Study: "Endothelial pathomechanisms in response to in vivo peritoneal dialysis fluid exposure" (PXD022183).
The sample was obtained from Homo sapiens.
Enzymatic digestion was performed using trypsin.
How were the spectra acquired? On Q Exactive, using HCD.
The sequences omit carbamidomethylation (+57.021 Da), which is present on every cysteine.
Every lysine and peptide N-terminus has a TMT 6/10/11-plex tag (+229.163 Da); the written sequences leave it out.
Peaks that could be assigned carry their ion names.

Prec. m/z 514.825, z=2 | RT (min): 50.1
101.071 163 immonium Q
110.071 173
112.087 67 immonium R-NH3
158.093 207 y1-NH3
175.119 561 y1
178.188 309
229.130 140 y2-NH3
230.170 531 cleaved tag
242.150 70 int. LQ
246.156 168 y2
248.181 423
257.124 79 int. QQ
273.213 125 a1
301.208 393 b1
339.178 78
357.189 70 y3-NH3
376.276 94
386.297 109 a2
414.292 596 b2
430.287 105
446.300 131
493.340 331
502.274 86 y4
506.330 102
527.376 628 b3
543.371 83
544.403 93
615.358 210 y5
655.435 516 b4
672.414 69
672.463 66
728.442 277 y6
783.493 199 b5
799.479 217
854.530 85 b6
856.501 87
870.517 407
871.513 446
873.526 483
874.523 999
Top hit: AILQQAR
How sure: 99%
Not ruled out: nothing close
Modifications: only the fixed ones; Formula: C42[13C]4H82N13[15N]O12; Calculated monoisotopic mass: 1027.6341 Da